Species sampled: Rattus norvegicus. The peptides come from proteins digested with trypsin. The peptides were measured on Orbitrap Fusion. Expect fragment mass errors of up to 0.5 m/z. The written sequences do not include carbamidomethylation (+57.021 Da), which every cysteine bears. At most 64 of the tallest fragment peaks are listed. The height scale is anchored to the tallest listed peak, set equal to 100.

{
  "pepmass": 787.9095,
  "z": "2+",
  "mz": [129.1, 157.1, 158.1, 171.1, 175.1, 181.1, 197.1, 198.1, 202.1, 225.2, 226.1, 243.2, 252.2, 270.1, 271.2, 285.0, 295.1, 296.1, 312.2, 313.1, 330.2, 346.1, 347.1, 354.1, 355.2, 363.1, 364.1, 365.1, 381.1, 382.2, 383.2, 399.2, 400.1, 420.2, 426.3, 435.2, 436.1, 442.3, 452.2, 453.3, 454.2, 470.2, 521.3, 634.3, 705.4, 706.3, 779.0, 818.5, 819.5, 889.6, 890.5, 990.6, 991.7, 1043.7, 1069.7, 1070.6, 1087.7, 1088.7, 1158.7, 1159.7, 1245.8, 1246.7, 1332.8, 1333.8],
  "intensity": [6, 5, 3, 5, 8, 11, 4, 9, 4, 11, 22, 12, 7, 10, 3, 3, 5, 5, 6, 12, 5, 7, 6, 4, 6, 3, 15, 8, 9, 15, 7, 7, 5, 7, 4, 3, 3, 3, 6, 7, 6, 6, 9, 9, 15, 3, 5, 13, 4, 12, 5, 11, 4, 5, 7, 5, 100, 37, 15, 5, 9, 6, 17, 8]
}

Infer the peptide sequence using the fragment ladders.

The 2+ precursor at m/z 787.9095 corresponds to a neutral mass of 1573.804 Da.

The y ladder begins at 19.018 (water plus a proton) and is read from the C-terminus:
y1 175.1: +156.1 = R
y? 420.2: +245.1 = a gap (could be M + N, in either order)
y? 521.3: +101.1 = T
y? 634.3: +113.0 = L/I
y? 705.4: +71.1 = A
y? 818.5: +113.1 = L/I
y? 889.6: +71.1 = A
y? 990.6: +101.0 = T
y? 1087.7: +97.1 = P
y? 1158.7: +71.0 = A
y? 1245.8: +87.1 = S
y? 1332.8: +87.0 = S
Last y ion to MH+: 242.0 = a gap (could be E + L/I, or K/Q + N, in either order)

b-ion series, N-terminus onward, starting at 1.007 (a proton):
b2 243.2: +242.2 = a gap (could be E + L/I, or K/Q + N, in either order)
b3 330.2: +87.0 = S

These steps get as far as [gap 242.2]SSAPTALALT[gap 245.1]R, leaving the gaps open. Each L may be isoleucine.

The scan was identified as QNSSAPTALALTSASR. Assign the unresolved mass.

QN weighs 242.102, for the gap of 242.2.
SAS weighs 245.101, for the gap of 245.1.
The peptide's calculated mass is 1573.806 Da.

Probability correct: 99%
Matched peaks: y1 175.1; b2-H2O 225.2; b2-NH3 226.1; b2 243.2; b3-H2O 312.2; b3-NH3 313.1; b3 330.2; b4-H2O 399.2; y4 420.2; b5-H2O 470.2; y5 521.3; y6 634.3; y7 705.4; y7 isotope 706.3; p-H2O^2 779.0; y8 818.5; y8 isotope 819.5; y9 889.6; y9 isotope 890.5; y10 990.6; y10 isotope 991.7; y11-H2O 1069.7; y11 1087.7; y11 isotope 1088.7; y12 1158.7; y12 isotope 1159.7; y13 1245.8; y13 isotope 1246.7; y14 1332.8; y14 isotope 1333.8